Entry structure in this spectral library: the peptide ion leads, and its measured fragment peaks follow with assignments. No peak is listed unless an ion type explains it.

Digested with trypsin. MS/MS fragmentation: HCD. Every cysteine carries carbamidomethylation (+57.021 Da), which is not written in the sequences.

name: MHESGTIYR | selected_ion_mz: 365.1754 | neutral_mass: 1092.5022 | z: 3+
    m/z (Th)    intensity   assignment
======================================
      84.045           11   imm. E-H2O
      86.097          100     imm. L/I
     102.055            8       imm. E
     104.053           13       imm. M
     110.072           27       imm. H
     136.076           43       imm. Y
     158.093            6      y_1-NH3
     159.077            4  internal-GT
     175.119           29          y_1
     187.144           30 internal-TI-CO
     215.139            4  internal-TI
     267.109            7  internal-HE
     269.107           17          b_2
     321.156            7      y_2-NH3
     338.182           54          y_2
     398.150            7          b_3
     451.267           16          y_3
Est. probability: 99%

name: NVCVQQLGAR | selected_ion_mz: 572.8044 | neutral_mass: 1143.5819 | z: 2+
    m/z (Th)    intensity   assignment
======================================
      84.045           21   imm. Q-NH3
      86.097          100     imm. L/I
     101.072           19       imm. Q
     133.043           16  imm. C(cam)
     158.093           11      y_1-NH3
     175.119           27          y_1
     186.124           64          a_2
     214.119           11          b_2
     303.177           12          y_3
     544.320           13          y_5
     672.374           21          y_6
     771.443           16          y_7
     931.478           39          y_8
Est. probability: 90%

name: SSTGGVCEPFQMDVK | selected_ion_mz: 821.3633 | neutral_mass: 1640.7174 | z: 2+
    m/z (Th)    intensity   assignment
======================================
     120.081           36       imm. F
     129.103           49      y_1-H2O
     130.086           18      y_1-NH3
     147.113           32          y_1
     216.098           33 internal-TGG
     246.182           20          y_2
     258.109           18      b_3-H2O
     373.187           21 internal-PFQ
     492.251           18          y_4
     619.253           30 internal-PFQMD
     864.428          100          y_7
     993.479           20          y_8
    1153.506           79          y_9
    1366.633           16         y_12
Est. probability: 90%